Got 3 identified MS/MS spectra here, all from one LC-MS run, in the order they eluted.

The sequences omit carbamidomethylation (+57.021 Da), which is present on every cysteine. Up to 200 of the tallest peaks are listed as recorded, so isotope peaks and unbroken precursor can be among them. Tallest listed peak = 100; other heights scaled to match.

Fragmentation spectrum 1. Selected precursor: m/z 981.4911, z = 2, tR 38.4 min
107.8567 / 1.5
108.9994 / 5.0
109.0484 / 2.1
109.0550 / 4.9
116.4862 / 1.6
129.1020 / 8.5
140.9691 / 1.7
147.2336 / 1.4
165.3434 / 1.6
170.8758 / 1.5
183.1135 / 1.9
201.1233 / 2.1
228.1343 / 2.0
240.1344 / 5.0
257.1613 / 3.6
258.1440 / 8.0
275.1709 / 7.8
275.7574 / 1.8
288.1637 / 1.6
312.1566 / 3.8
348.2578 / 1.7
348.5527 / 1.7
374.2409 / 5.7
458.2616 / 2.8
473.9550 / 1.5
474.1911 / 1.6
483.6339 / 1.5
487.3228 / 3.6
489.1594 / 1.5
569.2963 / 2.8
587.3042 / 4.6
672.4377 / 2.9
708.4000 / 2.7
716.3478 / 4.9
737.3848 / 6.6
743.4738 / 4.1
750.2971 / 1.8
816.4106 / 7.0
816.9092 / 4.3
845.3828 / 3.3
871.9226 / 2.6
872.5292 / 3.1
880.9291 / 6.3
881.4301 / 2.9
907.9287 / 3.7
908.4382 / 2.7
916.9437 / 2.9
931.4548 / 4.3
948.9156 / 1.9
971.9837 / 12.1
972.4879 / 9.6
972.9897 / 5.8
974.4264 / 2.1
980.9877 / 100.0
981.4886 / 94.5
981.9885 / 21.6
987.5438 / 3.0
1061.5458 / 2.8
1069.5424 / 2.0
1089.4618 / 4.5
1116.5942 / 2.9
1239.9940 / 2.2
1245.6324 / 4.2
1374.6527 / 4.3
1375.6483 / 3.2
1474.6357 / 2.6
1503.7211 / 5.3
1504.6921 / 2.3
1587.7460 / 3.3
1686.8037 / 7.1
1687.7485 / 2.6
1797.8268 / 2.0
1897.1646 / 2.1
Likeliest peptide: VTEKEEEEDEAGKLVQK picked at isotope +1
Confidence: 0.99
Peak labels:
129.1020 y1-H2O
183.1135 b2-H2O
201.1233 b2
228.1343 int. VQ
257.1613 y2-H2O
258.1440 y2-NH3
275.1709 y2
312.1566 b3-H2O
374.2409 y3
458.2616 b4
487.3228 y4
569.2963 b5-H2O
587.3042 b5
672.4377 y6
716.3478 b6
743.4738 y7
816.4106 y14++
816.9092 y14++ M+1
845.3828 b7
871.9226 y15-H2O++
872.5292 y8
880.9291 y15++
881.4301 y15++ M+1
907.9287 b16++
908.4382 b16++ M+1
931.4548 y16++
971.9837 precursor-H2O++
972.4879 precursor-H2O++ M+1
972.9897 precursor-H2O++ M+2
974.4264 b8
980.9877 precursor++
981.4886 precursor++ M+1
981.9885 precursor++ M+2
987.5438 y9
1089.4618 b9
1116.5942 y10
1245.6324 y11
1374.6527 y12
1375.6483 y12 M+1
1474.6357 b13
1503.7211 y13
1587.7460 b14
1686.8037 b15
1797.8268 b16-NH3

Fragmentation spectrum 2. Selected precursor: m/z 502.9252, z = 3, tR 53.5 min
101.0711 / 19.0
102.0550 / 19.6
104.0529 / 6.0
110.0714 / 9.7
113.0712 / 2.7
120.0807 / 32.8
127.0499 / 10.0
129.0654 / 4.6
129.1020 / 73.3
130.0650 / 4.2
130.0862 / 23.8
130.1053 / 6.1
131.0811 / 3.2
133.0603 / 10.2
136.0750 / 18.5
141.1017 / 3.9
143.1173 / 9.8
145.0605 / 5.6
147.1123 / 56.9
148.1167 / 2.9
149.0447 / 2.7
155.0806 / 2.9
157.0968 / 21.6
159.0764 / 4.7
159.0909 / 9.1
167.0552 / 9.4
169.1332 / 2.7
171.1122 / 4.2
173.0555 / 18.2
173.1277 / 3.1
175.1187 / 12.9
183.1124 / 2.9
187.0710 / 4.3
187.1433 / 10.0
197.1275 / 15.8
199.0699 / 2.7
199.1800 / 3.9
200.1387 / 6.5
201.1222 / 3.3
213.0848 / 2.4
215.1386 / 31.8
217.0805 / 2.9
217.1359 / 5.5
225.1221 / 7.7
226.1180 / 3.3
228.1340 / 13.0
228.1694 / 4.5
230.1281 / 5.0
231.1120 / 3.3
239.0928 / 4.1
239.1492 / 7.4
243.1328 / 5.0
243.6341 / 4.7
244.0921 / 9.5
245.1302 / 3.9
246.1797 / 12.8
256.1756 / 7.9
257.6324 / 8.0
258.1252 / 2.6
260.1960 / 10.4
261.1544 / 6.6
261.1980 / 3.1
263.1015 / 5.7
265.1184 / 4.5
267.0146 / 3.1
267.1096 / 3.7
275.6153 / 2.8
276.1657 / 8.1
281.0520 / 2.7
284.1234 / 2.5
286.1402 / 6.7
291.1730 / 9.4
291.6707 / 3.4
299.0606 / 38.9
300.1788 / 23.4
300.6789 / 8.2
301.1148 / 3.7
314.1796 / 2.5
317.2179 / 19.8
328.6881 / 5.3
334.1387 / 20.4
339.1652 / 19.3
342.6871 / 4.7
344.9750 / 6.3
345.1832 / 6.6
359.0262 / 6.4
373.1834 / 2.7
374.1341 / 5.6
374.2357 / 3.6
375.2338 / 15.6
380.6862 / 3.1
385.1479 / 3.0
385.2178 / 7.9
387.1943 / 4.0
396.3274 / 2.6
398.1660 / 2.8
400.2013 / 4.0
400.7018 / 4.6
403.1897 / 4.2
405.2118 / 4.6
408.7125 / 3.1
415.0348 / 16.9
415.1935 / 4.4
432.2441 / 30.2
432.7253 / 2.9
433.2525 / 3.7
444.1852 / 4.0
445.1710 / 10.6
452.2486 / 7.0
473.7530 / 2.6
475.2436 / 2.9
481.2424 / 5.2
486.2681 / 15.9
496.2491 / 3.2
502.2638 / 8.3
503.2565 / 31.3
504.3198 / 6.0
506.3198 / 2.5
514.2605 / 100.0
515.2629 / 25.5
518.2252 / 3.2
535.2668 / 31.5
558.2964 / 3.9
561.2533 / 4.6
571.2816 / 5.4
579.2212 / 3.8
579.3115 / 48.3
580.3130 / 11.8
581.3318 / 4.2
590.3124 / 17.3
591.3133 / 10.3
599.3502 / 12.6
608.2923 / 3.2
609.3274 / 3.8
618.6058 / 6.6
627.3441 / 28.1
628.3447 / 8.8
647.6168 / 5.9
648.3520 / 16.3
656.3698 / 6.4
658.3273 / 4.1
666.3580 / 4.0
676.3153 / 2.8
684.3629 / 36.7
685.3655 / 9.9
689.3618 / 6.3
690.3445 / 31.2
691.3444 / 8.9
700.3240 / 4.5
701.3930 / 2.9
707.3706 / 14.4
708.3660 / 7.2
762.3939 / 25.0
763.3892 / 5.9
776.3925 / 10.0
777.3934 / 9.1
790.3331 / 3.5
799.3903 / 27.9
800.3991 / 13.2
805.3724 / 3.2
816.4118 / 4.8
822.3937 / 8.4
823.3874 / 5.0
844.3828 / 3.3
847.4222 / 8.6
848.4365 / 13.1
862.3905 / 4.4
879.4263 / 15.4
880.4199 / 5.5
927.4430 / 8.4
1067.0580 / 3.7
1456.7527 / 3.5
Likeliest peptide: VREELGDQFDAVK picked at isotope +1
Confidence: 0.99
Peak labels:
101.0711 Imm-Q
102.0550 Imm-E
120.0807 b2-NH3++
129.1020 y1-H2O
130.0862 y1-NH3
130.1053 y1-H2O M+1
147.1123 y1
148.1167 y1 M+1
228.1694 y2-H2O
239.1492 b2-NH3
246.1797 y2
256.1756 b2
257.6324 b4++
286.1402 int. LGD
301.1148 int. GDQ
314.1796 b5++
317.2179 y3
334.1387 int. FDA
342.6871 b6++
345.1832 y6-H2O++
385.2178 b3
400.2013 b7++
400.7018 b7++ M+1
403.1897 y7-NH3++
415.1935 int. REE
432.2441 y4
486.2681 a4
496.2491 b4-H2O
514.2605 b4
515.2629 b4 M+1
579.3115 y5
580.3130 y5 M+1
599.3502 a5
609.3274 b5-H2O
627.3441 b5
628.3447 b5 M+1
656.3698 a6
666.3580 b6-H2O
684.3629 b6
685.3655 b6 M+1
689.3618 y6-H2O
690.3445 y6-NH3
691.3444 y6-NH3 M+1
707.3706 y6
799.3903 b7
800.3991 b7 M+1
805.3724 y7-NH3
822.3937 y7
862.3905 y8-NH3
879.4263 y8
927.4430 b8

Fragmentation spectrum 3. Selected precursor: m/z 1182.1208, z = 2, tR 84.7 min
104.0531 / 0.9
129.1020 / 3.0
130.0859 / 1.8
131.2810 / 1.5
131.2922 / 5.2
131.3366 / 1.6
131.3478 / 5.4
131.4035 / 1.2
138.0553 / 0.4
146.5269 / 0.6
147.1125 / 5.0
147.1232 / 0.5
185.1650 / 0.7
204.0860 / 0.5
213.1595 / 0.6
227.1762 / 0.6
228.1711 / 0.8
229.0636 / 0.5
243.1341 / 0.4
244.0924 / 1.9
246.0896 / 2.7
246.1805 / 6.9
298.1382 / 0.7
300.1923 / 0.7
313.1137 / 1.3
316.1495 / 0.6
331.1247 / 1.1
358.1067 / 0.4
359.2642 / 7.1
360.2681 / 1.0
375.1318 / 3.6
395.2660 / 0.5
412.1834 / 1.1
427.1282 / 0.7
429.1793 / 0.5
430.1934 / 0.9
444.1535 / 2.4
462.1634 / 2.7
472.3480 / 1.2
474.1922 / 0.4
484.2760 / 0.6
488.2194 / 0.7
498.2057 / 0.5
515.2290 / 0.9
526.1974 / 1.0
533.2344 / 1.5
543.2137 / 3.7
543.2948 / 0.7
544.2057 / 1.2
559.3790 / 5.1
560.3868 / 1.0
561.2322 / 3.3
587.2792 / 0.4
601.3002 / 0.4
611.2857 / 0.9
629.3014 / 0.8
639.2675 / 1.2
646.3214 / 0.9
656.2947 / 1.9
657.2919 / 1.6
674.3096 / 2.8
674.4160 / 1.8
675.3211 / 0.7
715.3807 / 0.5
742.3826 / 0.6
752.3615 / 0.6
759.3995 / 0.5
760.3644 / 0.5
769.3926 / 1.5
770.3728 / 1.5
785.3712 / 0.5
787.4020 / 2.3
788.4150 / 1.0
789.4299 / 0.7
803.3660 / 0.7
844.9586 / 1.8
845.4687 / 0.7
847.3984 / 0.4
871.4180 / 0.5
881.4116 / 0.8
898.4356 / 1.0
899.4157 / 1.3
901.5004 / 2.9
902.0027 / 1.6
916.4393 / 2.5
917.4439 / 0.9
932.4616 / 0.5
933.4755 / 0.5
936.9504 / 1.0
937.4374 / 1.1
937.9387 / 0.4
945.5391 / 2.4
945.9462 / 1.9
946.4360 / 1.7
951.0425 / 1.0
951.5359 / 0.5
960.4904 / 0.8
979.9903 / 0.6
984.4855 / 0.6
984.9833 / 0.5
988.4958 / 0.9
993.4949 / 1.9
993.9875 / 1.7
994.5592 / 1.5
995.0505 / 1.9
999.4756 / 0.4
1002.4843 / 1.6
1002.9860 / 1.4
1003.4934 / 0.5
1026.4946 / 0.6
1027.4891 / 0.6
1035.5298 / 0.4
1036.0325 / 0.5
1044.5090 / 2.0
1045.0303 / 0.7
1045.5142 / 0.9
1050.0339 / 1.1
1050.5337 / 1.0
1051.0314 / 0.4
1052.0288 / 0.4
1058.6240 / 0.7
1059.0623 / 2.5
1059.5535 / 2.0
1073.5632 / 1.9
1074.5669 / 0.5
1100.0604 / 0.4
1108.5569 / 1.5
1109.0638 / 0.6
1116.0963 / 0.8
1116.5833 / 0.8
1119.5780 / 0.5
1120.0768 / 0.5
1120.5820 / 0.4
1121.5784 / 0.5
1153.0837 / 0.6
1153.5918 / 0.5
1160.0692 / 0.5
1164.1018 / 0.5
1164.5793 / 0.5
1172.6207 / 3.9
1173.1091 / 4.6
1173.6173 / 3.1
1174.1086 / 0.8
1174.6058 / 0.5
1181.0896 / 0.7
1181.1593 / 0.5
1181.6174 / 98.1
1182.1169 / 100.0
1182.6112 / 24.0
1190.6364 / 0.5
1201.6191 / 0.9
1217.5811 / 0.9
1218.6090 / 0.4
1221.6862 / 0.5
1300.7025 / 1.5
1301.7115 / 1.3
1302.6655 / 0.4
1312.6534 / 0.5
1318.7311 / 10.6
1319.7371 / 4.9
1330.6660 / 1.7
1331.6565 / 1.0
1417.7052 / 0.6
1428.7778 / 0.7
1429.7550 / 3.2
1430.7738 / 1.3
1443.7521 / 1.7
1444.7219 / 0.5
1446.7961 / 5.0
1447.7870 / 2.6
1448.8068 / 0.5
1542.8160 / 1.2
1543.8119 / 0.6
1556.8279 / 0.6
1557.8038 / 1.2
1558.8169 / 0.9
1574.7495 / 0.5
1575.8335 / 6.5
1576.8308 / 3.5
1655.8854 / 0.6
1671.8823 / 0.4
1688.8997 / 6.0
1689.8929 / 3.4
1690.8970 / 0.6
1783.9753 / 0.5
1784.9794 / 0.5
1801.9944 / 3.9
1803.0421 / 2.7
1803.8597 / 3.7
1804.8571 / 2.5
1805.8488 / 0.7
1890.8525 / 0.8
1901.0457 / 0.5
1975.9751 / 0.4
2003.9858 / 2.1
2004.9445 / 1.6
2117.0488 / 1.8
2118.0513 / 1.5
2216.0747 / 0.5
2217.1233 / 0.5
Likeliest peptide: MNESVLLEQPYIRDDSILVK picked at isotope +1
Confidence: 0.99
Peak labels:
104.0531 Imm-M
129.1020 y1-H2O
130.0859 y1-NH3
147.1125 y1
185.1650 int. VL-CO
213.1595 int. VL
227.1762 int. LL
228.1711 y2-H2O
229.0636 b2-NH3
243.1341 int. LE
244.0924 int. NE
246.0896 b2
246.1805 y2
298.1382 int. ESV-H2O
300.1923 int. SVL
313.1137 int. NES-H2O
316.1495 int. ESV
331.1247 int. NES
358.1067 b3-NH3
359.2642 y3
360.2681 y3 M+1
375.1318 b3
430.1934 int. NESV
444.1535 b4-H2O
462.1634 b4
472.3480 y4
474.1922 int. RDDS
484.2760 int. LLEQ
533.2344 a5
543.2137 b5-H2O
544.2057 b5-NH3
559.3790 y5
560.3868 y5 M+1
561.2322 b5
646.3214 a6
656.2947 b6-H2O
657.2919 b6-H2O M+1
674.3096 b6
674.4160 y6
715.3807 y12-NH3++
759.3995 a7
760.3644 int. PYIRDD
769.3926 b7-H2O
770.3728 b7-NH3
787.4020 b7
788.4150 y13++
789.4299 y7
844.9586 y14++
898.4356 b8-H2O
899.4157 b8-NH3
901.5004 y15++
902.0027 y15++ M+1
916.4393 b8
917.4439 b8 M+1
936.9504 b16-H2O++
937.4374 b16-NH3++
937.9387 b16-NH3++ M+1
945.5391 y8
945.9462 b16++
951.0425 y16++
951.5359 y16++ M+1
993.4949 b17-H2O++
994.5592 y17++
1002.4843 b17++
1002.9860 b17++ M+1
1003.4934 b17++ M+2
1026.4946 b9-H2O
1027.4891 b9-H2O M+1
1044.5090 b9
1045.5142 b9 M+1
1050.0339 b18-H2O++
1050.5337 b18-H2O++ M+1
1051.0314 b18-H2O++ M+2
1058.6240 y9
1059.0623 y18++
1100.0604 b19-NH3++
1108.5569 b19++
1109.0638 b19++ M+1
1116.0963 y19++
1172.6207 precursor-H2O++
1181.6174 precursor++
1182.1169 precursor++ M+1
1182.6112 precursor++ M+2
1221.6862 y10
1300.7025 y11-H2O
1301.7115 y11-H2O M+1
1318.7311 y11
1319.7371 y11 M+1
1417.7052 b12
1428.7778 y12-H2O
1429.7550 y12-NH3
1446.7961 y12
1447.7870 y12 M+1
1557.8038 y13-H2O
1558.8169 y13-H2O M+1
1575.8335 y13
1576.8308 y13 M+1
1671.8823 y14-NH3
1688.8997 y14
1689.8929 y14 M+1
1690.8970 y14 M+2
1783.9753 y15-H2O
1784.9794 y15-H2O M+1
1801.9944 y15
1803.8597 b15
1804.8571 b15 M+1
1805.8488 b15 M+2
1890.8525 b16
1901.0457 y16
1975.9751 a17
2003.9858 b17
2117.0488 b18
2118.0513 b18 M+1
2216.0747 b19

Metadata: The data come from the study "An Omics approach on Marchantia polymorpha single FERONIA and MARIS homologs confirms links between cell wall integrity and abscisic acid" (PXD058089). Derived from Marchantia polymorpha. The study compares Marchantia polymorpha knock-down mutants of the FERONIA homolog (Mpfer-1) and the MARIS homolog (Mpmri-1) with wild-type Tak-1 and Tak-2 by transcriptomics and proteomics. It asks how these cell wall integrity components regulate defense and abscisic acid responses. Sample conditions: run type: fraction series; material: thallus with rhizoids; pooled conditions: Tak-1, Tak-2, Mpfer-1, Mpmri-1; extract: strong cation exchange fractionation; fraction: SCX fraction 7. Protein cleavage by trypsin. Peptides were fragmented with HCD and the spectra were recorded on Q Exactive Plus.